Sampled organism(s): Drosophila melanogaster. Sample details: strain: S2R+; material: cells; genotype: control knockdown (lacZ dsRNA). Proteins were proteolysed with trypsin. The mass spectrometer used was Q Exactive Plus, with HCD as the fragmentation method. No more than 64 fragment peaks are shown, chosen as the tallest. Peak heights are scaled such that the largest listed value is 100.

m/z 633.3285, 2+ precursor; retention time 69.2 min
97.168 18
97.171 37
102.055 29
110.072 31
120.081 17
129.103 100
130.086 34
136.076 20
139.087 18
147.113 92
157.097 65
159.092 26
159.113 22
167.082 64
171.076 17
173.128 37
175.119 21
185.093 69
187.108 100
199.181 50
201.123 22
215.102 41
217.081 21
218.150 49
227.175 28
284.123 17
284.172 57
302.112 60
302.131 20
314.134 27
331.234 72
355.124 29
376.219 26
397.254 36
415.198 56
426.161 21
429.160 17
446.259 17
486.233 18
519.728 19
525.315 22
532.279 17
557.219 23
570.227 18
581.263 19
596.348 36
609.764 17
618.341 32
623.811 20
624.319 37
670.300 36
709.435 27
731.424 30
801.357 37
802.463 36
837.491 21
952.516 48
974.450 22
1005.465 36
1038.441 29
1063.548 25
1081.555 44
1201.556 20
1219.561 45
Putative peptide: (ac)-AAEDQLAQIHK, 85%
Mods: acetylation on the N-terminus
Chemical formula: C54H88N16O19
Theoretical neutral mass: 1264.6412 Da
Precursor mass error: +1.0 ppm
Share of listed intensity explained: 43%
Bond coverage: 9 of 10
Protein's organism: Drosophila melanogaster
Order taken from the database: A1-A2
Peak labels:
97.168 18 none
97.171 37 none
102.055 29 immonium E
110.072 31 immonium H
120.081 17 none
129.103 100 y1-H2O
130.086 34 y1-NH3
136.076 20 none
139.087 18 none
147.113 92 y1
157.097 65 a2
159.092 26 none
159.113 22 none
167.082 64 b2-H2O
171.076 17 none
173.128 37 none
175.119 21 none
185.093 69 b2
187.108 100 none
199.181 50 none
201.123 22 none
215.102 41 none
217.081 21 none
218.150 49 none
227.175 28 none
284.123 17 none
284.172 57 y2
302.112 60 none
302.131 20 none
314.134 27 b3
331.234 72 none
355.124 29 none
376.219 26 none
397.254 36 y3
415.198 56 none
426.161 21 none
429.160 17 b4
446.259 17 none
486.233 18 none
519.728 19 none
525.315 22 y4
532.279 17 y9-H2O++
557.219 23 b5
570.227 18 none
581.263 19 none
596.348 36 y5
609.764 17 none
618.341 32 none
623.811 20 none
624.319 37 precursor-H2O++
670.300 36 b6
709.435 27 y6
731.424 30 none
801.357 37 none
802.463 36 none
837.491 21 y7
952.516 48 y8
974.450 22 none
1005.465 36 none
1038.441 29 none
1063.548 25 y9-H2O
1081.555 44 y9
1201.556 20 none
1219.561 45 none